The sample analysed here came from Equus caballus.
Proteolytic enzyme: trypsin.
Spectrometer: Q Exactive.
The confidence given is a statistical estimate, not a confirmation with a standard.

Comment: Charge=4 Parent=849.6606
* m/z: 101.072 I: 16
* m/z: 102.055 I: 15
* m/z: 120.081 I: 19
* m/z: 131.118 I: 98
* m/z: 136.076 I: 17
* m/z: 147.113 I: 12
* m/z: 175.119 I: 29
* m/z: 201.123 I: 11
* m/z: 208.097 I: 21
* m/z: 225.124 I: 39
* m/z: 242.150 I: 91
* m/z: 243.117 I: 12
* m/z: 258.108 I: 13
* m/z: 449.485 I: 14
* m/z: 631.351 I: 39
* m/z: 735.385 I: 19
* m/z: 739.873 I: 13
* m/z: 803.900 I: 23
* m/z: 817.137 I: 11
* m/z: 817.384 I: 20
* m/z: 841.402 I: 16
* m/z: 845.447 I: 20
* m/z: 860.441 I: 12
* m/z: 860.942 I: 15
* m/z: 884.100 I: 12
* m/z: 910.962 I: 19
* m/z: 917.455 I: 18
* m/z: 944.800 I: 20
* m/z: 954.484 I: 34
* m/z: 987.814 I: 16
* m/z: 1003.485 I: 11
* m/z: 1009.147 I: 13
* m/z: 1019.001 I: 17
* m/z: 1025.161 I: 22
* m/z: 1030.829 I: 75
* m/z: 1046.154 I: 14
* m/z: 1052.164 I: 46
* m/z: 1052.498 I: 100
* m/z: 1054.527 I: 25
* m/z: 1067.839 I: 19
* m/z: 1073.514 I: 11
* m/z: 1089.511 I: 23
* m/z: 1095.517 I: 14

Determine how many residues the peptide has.
Its length is 29 residues.

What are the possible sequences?
1) LQEEM[+15.9949]VQREEAESTLQSFRQDVDNASLAR, very strong, 99%

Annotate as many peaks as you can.
  101.072 Imm-Q
  102.055 Imm-E
  120.081 Imm-F
  175.119 y1
  201.123 internal SL
  225.124 b2-NH3
  242.150 b2
  258.108 internal QE
  631.351 y6
  739.873 y13++
  803.900 y14++
  841.402 y22+++
  845.447 y8
  860.441 y15++
  860.942 y15++ isotope
  910.962 y16++
  954.484 y17++
  1009.147 y26+++
  1019.001 y18++
  1052.164 y27+++
  1052.498 y27+++ isotope
  1054.527 y19++

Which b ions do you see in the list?
b2.

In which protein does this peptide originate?
Vimentin (VIM, F7B5C4), residues 189 to 217; the same sequence is also encoded elsewhere (other genes: 1).

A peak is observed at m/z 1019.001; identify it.
It is y18++ at m/z 1019.001: the last 18 residues (ESTLQSFRQDVDNASLAR), charge 2+.